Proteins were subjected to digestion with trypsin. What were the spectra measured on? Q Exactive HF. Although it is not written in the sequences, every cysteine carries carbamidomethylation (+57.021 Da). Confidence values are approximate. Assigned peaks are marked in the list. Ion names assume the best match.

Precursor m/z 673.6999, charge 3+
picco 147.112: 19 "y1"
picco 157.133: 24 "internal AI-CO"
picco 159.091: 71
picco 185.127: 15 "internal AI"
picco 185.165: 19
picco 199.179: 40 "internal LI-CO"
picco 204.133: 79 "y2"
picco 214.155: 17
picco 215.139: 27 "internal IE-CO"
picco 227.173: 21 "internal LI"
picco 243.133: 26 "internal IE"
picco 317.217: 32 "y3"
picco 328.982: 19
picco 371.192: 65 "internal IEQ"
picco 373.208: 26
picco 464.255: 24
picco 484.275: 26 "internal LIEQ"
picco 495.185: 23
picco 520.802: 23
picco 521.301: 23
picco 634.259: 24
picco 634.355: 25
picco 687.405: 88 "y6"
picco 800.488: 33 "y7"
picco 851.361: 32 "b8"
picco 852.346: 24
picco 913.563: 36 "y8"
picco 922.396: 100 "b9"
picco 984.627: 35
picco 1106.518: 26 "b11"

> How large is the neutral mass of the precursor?
Subtract 1.00728 from the m/z and multiply the result by 3: 2018.078 Da.

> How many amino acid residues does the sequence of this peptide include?
Peptide length = 19 residues.

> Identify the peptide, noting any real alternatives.
1) APGTTM[Oxidation]EFAIALIEQLIGK (prob. 0.98)

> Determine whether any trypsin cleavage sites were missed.
There are none.

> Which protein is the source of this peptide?
DJ-1/PfpI domain-containing protein (LOC100807226, I1M322), residues 200 to 218.